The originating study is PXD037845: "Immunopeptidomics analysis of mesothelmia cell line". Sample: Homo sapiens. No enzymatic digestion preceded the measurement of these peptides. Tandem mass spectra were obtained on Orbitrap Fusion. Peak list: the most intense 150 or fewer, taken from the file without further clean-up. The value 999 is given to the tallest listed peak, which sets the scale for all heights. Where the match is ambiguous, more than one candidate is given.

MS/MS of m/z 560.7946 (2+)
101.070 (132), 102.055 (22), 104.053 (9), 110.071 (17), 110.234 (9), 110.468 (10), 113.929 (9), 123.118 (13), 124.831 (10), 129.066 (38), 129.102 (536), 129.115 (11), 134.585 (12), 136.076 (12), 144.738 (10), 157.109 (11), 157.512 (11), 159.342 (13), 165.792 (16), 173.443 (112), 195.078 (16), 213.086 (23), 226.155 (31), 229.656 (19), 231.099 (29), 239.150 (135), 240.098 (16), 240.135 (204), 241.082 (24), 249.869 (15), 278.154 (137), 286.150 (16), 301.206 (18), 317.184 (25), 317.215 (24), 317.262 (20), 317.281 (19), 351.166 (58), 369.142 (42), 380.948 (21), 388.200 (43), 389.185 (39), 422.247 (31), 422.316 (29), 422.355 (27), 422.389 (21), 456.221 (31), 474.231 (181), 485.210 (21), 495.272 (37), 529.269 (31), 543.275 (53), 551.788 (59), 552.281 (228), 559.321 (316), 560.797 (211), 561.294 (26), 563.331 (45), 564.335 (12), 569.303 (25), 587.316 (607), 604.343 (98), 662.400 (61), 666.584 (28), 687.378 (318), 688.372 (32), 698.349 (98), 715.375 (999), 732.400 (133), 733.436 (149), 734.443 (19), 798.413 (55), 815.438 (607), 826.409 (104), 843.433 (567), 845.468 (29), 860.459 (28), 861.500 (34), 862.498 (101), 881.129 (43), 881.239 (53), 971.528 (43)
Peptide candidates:
1. RETSLQQKM (99%)
Error: +3.6 ppm
Share of listed intensity explained: 64%
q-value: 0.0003
Taxon: Homo sapiens
Residues the ladder does not order: R1-E2, T3-S4
Peak identities: 278.154 y2, 286.150 b2, 474.231 b4, 587.316 b5, 715.375 b6, 843.433 b7, 971.528 b8, 388.200 y3-18, 389.185 y3-17, 456.221 b4-18, 569.303 b5-18, 698.349 b6-17, 826.409 b7-17, 129.115 a1, 559.321 a5, 687.378 a6, 815.438 a7, 551.788 prec-18^2, 552.281 prec-17^2, 560.797 prec^2, 213.086 internal ET-18, 231.099 internal ET, 101.070 imm. Q, 102.055 imm. E, 104.053 imm. M, 561.294 prec^2 13C